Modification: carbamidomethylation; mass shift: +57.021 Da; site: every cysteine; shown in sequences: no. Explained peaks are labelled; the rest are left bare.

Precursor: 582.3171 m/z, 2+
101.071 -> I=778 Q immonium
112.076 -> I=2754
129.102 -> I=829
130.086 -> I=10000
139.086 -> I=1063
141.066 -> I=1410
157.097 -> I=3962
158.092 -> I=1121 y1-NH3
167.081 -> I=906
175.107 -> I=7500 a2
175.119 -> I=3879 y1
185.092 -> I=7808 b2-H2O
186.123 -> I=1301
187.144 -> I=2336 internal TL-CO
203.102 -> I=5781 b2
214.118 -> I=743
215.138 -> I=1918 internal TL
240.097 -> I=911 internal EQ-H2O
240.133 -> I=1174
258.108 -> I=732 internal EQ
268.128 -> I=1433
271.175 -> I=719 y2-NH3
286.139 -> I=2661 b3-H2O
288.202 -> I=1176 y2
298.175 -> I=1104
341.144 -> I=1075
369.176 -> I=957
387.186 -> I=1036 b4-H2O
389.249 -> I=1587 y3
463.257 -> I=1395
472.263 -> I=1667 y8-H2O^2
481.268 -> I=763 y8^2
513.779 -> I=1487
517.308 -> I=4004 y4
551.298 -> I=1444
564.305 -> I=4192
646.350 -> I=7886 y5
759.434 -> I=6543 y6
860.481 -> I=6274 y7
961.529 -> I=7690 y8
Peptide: TTTTLEQTLR
Confidence: confident, 99%
Formula: C48H86N14O19; Error: +0.2 ppm; Bonds covered: 8 of 9; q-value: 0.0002; Protein's organism: Brugia malayi; Precursor neutral mass: 1162.620 Da; Residues the ladder does not order: none

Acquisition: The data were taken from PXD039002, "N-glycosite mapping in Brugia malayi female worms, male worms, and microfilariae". The material is from Brugia malayi. Sample conditions: material: whole worms; time: adult female; treatment: PNGase F deglycosylation in 18O water; extract: total tryptic peptides (no enrichment). Protease for the digest: trypsin. Mass spectrometer: Q Exactive. Fragmentation method: HCD.